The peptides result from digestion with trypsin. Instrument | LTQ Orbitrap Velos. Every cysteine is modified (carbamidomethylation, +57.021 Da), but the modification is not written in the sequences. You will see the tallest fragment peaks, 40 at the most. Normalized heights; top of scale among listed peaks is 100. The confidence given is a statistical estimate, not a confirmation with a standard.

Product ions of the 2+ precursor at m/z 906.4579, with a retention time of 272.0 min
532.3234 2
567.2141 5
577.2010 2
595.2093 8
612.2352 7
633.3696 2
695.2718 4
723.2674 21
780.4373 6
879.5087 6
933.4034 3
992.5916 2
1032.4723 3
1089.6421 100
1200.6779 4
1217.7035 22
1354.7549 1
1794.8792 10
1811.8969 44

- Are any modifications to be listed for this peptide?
  Yes. On the peptide: cyclisation to pyroglutamate on the N-terminus.

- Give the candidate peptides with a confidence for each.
  [-17.0265]-QGDSSHQPIVFTPFLR
Confidence: 0.99

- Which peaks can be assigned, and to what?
  532.3234: y4
567.2141: a6
577.2010: b6-H2O
595.2093: b6
633.3696: y5
695.2718: a7
723.2674: b7
780.4373: y6
879.5087: y7
933.4034: b9
992.5916: y8
1032.4723: b10
1089.6421: y9
1200.6779: y10-NH3
1217.7035: y10
1354.7549: y11
1811.8969: prec